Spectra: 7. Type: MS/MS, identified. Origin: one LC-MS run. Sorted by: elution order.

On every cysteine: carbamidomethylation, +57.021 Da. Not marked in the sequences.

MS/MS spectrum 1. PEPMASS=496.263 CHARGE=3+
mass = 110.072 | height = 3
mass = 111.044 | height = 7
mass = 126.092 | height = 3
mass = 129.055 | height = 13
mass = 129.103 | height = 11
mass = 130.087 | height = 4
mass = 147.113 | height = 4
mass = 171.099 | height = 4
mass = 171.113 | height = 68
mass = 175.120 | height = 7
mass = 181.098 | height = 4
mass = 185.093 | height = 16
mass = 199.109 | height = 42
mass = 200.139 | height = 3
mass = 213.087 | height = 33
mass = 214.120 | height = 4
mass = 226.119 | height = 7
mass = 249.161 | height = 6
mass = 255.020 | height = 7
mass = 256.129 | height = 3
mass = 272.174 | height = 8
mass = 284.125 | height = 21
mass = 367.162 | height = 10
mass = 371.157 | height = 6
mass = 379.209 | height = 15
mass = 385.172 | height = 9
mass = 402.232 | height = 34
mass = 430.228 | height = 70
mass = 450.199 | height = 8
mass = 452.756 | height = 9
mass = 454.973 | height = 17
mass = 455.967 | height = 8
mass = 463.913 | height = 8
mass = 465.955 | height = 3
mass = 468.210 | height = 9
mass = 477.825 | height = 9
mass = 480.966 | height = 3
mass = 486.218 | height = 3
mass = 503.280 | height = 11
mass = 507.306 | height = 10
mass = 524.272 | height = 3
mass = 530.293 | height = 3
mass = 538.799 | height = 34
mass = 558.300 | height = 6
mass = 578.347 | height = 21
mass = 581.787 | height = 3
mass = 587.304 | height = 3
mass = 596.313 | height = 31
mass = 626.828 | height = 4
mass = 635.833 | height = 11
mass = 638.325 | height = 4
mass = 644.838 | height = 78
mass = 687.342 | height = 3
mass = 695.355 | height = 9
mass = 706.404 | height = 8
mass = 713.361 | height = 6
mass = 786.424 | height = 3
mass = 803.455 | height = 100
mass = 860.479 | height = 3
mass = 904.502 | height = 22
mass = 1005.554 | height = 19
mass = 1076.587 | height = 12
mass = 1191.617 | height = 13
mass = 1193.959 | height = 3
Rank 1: PTPDATTPQAKGFR (99%)
PTMs: none; Cleavages seen: 12 of 13
Peak annotations: 171.11 a2, 175.12 y1, 181.10 b2-H2O, 185.09 int PD-CO, 199.11 b2, 200.14 int AK, 213.09 int PD, 226.12 int PQ, 284.13 int PDA, 379.21 y3, 385.17 int TPDA, 402.23 y7 2+, 430.23 y12 3+, 452.76 y8 2+, 463.91 y13 3+, 486.22 int PDATT, 503.28 y9 2+, 507.31 y4, 538.80 y10 2+, 578.35 y5, 587.30 y11-H2O 2+, 596.31 y11 2+, 635.83 y12-H2O 2+, 644.84 y12 2+, 706.40 y6, 786.42 y7-NH3, 803.46 y7, 904.50 y8, 1005.55 y9, 1076.59 y10, 1191.62 y11

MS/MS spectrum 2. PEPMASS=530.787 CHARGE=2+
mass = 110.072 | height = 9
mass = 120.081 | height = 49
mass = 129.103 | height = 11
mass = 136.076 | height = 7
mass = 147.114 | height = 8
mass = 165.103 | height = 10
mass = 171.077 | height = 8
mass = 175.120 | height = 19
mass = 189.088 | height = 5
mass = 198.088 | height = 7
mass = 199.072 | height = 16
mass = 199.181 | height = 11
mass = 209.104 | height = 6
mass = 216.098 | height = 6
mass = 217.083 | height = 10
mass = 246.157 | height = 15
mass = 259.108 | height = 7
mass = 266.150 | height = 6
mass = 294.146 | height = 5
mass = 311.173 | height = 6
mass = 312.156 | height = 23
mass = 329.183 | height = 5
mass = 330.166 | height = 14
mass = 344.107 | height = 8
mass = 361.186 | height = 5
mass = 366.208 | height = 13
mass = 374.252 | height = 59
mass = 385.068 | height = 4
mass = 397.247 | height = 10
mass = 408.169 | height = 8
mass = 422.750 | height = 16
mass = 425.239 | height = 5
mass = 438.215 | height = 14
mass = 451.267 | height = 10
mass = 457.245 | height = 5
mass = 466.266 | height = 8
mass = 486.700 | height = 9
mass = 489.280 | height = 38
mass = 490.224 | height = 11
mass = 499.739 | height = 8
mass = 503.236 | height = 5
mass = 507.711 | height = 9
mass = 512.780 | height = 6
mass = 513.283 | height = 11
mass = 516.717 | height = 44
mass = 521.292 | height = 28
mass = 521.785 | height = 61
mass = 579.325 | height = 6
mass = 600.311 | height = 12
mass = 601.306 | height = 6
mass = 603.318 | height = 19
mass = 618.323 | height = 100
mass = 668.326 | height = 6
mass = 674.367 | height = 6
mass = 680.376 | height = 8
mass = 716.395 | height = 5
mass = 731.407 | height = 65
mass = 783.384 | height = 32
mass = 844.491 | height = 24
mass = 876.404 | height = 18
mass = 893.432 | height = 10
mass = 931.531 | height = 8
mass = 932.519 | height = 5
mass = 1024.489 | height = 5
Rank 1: Q[Deamidated]SLIEDARK (95%)
PTMs: deamidation on Q1; Cleavages seen: 7 of 8
Peak annotations: 129.10 y1-H2O, 147.11 y1, 189.09 a2, 199.07 b2-H2O, 217.08 b2, 312.16 b3-H2O, 330.17 b3, 366.21 y6 2+, 374.25 y3, 422.75 y7 2+, 425.24 b4-H2O, 466.27 y8 2+, 489.28 y4, 521.79 precursor-H2O 2+, 600.31 y5-H2O, 618.32 y5, 731.41 y6, 844.49 y7, 931.53 y8

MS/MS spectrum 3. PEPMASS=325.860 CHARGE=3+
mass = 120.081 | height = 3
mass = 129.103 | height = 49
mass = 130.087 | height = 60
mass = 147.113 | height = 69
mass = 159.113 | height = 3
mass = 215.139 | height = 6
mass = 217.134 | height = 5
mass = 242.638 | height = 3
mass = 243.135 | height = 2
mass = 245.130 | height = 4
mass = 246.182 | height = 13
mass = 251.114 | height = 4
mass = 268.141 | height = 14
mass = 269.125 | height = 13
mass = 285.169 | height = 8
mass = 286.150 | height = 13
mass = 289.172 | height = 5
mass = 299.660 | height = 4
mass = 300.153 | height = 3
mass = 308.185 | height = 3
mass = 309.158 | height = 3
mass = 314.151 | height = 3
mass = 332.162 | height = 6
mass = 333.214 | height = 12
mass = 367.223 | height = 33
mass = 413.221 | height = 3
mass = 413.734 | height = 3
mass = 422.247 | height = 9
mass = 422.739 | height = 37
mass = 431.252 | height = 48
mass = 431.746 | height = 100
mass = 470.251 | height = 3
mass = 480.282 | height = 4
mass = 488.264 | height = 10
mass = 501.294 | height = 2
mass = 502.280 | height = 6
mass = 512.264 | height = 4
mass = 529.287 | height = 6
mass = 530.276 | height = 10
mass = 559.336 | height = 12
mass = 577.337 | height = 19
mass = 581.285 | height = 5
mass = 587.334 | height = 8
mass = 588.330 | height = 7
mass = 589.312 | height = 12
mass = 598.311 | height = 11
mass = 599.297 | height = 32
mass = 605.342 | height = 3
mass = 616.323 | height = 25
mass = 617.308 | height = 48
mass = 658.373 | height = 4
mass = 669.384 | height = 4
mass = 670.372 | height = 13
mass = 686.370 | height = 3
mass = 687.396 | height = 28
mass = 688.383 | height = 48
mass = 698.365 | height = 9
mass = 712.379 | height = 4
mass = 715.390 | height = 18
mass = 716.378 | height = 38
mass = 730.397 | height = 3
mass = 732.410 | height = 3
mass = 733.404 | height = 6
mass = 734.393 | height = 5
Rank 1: IQ[Deamidated]RPFSVK (99%)
PTMs: deamidation on Q2; Cleavages seen: 7 of 7
Peak annotations: 120.08 imm(F), 129.10 y1-H2O, 130.09 y1-NH3, 147.11 y1, 215.14 a2, 243.14 b2, 246.18 y2, 289.17 y5 2+, 314.15 int PFS-H2O, 332.16 int PFS, 333.21 y3, 367.22 y6 2+, 422.74 y7-H2O 2+, 431.75 y7 2+, 480.28 y4, 488.26 int RPFS, 530.28 int Q[Deamidated]RPF, 577.34 y5, 712.38 b6-H2O, 730.40 b6

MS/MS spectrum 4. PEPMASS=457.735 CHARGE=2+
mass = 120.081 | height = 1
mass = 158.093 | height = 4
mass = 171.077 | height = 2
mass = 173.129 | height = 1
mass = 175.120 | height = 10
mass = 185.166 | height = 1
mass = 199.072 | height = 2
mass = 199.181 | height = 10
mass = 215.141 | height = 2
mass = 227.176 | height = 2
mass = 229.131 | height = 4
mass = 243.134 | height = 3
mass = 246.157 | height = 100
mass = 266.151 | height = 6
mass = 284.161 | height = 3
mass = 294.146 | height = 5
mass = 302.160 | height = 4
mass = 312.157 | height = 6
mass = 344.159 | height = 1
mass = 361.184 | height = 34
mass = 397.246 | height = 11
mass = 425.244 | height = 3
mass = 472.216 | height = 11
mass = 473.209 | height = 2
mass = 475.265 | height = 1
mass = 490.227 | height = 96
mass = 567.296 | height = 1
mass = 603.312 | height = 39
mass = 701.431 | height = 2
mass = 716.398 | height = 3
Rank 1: [Gln->pyro-Glu]-QSLIEDAR (99%)
PTMs: cyclisation to pyroglutamate on the N-terminus; Cleavages seen: 6 of 7
Peak annotations: 158.09 y1-NH3, 171.08 a2, 175.12 y1, 199.07 b2, 199.18 int LI-CO, 215.14 int IE-CO, 227.18 int LI, 229.13 y2-NH3, 243.13 int IE, 246.16 y2, 284.16 a3, 294.15 b3-H2O, 302.16 y5 2+, 312.16 b3, 344.16 y3-NH3, 361.18 y3, 397.25 a4, 425.24 b4, 472.22 y4-H2O, 490.23 y4, 603.31 y5, 716.40 y6

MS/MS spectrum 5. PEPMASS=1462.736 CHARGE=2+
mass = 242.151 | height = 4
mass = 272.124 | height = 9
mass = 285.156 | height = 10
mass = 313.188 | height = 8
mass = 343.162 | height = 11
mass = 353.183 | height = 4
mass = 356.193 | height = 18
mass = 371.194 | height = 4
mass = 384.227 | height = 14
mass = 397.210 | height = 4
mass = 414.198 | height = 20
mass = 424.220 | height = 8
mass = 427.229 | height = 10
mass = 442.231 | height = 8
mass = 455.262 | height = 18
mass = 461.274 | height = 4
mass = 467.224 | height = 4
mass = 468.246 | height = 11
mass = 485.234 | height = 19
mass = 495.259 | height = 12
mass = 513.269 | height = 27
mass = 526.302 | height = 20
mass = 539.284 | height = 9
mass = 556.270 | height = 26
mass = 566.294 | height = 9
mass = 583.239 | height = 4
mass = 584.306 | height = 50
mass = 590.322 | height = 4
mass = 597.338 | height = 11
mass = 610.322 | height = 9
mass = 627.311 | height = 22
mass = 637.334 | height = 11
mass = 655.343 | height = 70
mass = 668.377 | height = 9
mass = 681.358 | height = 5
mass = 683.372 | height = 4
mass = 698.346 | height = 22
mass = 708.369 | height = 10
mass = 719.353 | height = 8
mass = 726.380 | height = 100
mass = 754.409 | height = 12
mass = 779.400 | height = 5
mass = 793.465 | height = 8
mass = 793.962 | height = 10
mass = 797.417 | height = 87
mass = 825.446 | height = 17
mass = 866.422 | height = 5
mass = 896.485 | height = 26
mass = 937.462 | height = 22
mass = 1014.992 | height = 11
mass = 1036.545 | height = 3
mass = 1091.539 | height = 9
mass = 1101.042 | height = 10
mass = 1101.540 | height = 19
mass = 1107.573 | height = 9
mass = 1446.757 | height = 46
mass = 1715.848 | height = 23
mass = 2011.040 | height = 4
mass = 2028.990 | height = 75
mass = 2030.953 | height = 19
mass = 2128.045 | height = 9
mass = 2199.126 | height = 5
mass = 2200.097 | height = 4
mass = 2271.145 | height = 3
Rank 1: EAAVAAAAAAVPSEPGDPLEAVAFEEKEGK (99%)
PTMs: none; Cleavages seen: 18 of 29
Peak annotations: 242.15 int AAV, 272.12 b3, 285.16 int AAAA, 313.19 int AAVA, 353.18 b4-H2O, 371.19 b4, 424.22 b5-H2O, 442.23 b5, 461.27 y4, 495.26 b6-H2O, 513.27 b6, 566.29 b7-H2O, 583.24 int PSEPGD, 584.31 b7, 590.32 y5, 637.33 b8-H2O, 655.34 b8, 708.37 b9-H2O, 719.35 y6, 726.38 b9, 779.40 b10-H2O, 797.42 b10, 866.42 y7, 896.49 b11, 937.46 y8, 1014.99 y19 2+, 1036.55 y9, 1091.54 y21-NH3 2+, 1107.57 y10, 1446.76 y13, 1715.85 y16, 2028.99 y19, 2128.05 y20

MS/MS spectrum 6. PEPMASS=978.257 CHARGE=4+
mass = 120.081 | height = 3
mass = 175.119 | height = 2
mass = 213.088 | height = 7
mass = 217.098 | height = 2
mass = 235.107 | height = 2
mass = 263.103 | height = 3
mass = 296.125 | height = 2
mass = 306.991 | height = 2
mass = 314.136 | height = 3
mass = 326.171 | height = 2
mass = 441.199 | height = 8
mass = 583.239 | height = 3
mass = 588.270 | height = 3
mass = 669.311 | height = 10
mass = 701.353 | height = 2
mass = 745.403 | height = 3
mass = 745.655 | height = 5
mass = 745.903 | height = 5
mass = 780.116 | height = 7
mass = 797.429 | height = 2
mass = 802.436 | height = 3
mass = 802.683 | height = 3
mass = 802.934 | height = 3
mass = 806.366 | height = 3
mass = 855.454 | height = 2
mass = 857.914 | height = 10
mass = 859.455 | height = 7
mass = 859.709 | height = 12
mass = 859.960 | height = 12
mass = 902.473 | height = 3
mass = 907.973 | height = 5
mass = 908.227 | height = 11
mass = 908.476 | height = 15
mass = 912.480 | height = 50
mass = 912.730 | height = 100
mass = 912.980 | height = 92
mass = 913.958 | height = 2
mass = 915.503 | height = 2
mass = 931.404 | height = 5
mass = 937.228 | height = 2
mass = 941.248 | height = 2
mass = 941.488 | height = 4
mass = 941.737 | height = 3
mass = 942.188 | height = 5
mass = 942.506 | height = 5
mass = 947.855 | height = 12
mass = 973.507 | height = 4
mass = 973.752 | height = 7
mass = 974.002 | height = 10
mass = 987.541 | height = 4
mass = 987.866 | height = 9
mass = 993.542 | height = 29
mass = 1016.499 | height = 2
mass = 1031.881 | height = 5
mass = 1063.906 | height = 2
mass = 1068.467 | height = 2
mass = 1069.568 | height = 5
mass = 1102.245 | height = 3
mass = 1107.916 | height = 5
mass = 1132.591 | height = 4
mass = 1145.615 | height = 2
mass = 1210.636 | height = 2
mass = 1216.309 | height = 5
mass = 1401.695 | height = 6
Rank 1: FDPDLDLDHPGFSDQVYRQRRKLIAEIAFQYR picked at isotope +1 (90%)
PTMs: none; Cleavages seen: 11 of 31
Peak annotations: 120.08 imm(F), 175.12 y1, 235.11 a2, 263.10 b2, 326.17 int PDL, 441.20 int DPDL, 588.27 b5, 669.31 int PDLDLD, 780.12 y18 3+, 797.43 y6, 908.48 y7-H2O, 912.48 y30 4+, 912.73 y30 4+ isotope, 912.98 y30 4+ 2nd isotope, 915.50 y22 3+, 931.40 b8, 947.86 y23 3+, 973.51 precursor-H2O 4+, 973.75 precursor-NH3 4+, 974.00 precursor-NH3 4+ isotope, 993.54 y24 3+, 1031.88 y25 3+, 1068.47 b9, 1069.57 y26 3+, 1107.92 y27 3+, 1145.62 y28 3+, 1216.31 y30 3+

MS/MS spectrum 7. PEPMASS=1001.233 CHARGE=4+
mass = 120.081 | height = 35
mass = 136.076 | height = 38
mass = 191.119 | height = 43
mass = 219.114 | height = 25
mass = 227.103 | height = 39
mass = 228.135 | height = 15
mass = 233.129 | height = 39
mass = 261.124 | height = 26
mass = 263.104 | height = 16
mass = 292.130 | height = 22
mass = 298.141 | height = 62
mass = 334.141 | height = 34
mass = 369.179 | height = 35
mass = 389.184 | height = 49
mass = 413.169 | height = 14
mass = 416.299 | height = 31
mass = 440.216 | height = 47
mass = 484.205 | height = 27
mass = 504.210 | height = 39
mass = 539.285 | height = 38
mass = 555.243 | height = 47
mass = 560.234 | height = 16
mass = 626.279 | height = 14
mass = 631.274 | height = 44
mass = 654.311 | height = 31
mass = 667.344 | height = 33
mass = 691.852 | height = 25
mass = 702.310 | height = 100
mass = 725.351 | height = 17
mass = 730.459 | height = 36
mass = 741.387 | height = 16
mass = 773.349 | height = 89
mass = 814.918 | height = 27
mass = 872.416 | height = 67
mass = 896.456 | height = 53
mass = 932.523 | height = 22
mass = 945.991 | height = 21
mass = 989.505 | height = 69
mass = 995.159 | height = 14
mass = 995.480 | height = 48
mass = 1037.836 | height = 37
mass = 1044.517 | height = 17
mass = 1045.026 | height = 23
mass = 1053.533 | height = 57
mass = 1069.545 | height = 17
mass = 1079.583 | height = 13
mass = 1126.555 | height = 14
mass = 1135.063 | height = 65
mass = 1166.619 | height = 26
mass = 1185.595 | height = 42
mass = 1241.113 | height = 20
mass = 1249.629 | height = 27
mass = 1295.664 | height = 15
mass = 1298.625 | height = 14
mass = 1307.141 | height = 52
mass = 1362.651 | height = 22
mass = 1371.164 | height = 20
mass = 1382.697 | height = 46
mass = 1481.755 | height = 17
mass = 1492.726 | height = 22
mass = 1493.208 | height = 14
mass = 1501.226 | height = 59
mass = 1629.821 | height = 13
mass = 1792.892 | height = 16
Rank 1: AFDPEAAAVQPYQDQTYQSVYFVSESFSDAKDKLR picked at isotope +1 (90%)
PTMs: none; Cleavages seen: 26 of 34
Peak annotations: 120.08 imm(F), 136.08 imm(Y), 191.12 a2, 219.11 b2, 227.10 int PE, 228.14 int VQ, 233.13 int PY-CO, 261.12 int PY, 263.10 int FD, 292.13 int YQ, 298.14 int PEA, 334.14 b3, 369.18 int PEAA, 389.18 int QPY, 413.17 int DPEA, 416.30 y3, 440.22 int PEAAA, 504.21 int PYQD, 539.29 int PEAAAV, 560.23 b5, 631.27 b6, 691.85 y12 2+, 702.31 b7, 730.46 y6, 741.39 y13 2+, 773.35 b8, 814.92 y14 2+, 872.42 b9, 896.46 y15 2+, 932.52 y8, 945.99 y16 2+, 989.51 y17 2+, 1044.52 y18-H2O 2+, 1045.03 y18-NH3 2+, 1053.53 y18 2+, 1079.58 y9, 1126.56 y19-NH3 2+, 1135.06 y19 2+, 1166.62 y10, 1185.60 y20 2+, 1241.11 y21-NH3 2+, 1249.63 y21 2+, 1295.66 y11, 1298.63 y22-NH3 2+, 1307.14 y22 2+, 1362.65 y23-NH3 2+, 1371.16 y23 2+, 1382.70 y12, 1481.76 y13, 1501.23 y25 2+

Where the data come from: The biological source of the sample is Homo sapiens. Proteolysis: trypsin. Fragmented using HCD.